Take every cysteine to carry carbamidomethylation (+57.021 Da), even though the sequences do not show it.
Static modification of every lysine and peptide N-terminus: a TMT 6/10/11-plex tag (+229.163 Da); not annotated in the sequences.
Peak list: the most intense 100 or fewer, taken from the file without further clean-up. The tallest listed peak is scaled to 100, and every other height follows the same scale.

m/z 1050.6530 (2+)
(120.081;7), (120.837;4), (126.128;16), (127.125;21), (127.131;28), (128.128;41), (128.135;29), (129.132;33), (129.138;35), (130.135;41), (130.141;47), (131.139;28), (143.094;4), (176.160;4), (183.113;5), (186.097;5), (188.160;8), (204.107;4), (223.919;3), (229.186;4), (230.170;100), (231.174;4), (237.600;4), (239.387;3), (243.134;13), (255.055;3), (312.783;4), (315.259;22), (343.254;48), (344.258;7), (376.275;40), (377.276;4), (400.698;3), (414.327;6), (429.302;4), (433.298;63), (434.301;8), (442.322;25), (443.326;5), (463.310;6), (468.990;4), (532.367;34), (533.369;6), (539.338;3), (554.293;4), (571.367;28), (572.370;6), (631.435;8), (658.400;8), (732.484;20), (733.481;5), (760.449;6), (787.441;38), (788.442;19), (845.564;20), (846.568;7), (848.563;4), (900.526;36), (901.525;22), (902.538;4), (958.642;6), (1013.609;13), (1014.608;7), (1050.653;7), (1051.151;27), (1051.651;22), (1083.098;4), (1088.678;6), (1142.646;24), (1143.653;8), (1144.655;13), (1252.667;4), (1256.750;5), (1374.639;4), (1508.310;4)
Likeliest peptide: LVESELLEILTVVGK (confident)
PTMs: only the fixed ones | Formula: C91[13C]8H172N18[15N]2O28 | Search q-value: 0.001 | Protein's organism: Mus musculus | Residues whose order the peaks leave open: none
Identified fragments: 126.128: reporter ion, 127.125: reporter ion, 127.131: reporter ion, 128.128: reporter ion, 128.135: reporter ion, 129.132: reporter ion, 129.138: reporter ion, 130.135: reporter ion, 130.141: reporter ion, 131.139: reporter ion, 230.170: tag ion, 231.174: tag ion 13C, 243.134: int(EL), 315.259: a1, 343.254: b1, 344.258: b1 13C, 376.275: y1, 377.276: y1 13C, 414.327: a2, 433.298: y2, 434.301: y2 13C, 442.322: b2, 443.326: b2 13C, 532.367: y3, 533.369: y3 13C, 571.367: b3, 572.370: b3 13C, 631.435: y4, 658.400: b4, 732.484: y5, 733.481: y5 13C, 787.441: b5, 788.442: b5 13C, 845.564: y6, 846.568: y6 13C, 900.526: b6, 901.525: b6 13C, 958.642: y7, 1013.609: b7, 1014.608: b7 13C, 1050.653: precursor 2+, 1142.646: b8, 1143.653: b8 13C

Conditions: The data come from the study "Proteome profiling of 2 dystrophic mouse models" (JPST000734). The specimen is from Mus musculus. The sample: strain: C57BL/6 background; material: tibialis anterior muscle; health: mixed: healthy and Duchenne muscular dystrophy models; time: 16 weeks of age; multiplexed genotypes: wild type, mdx, mdx52 (3 mice each); fraction: IEF fraction 35. Enzyme used for proteolysis: trypsin. Fragmentation: HCD; instrument: Q Exactive.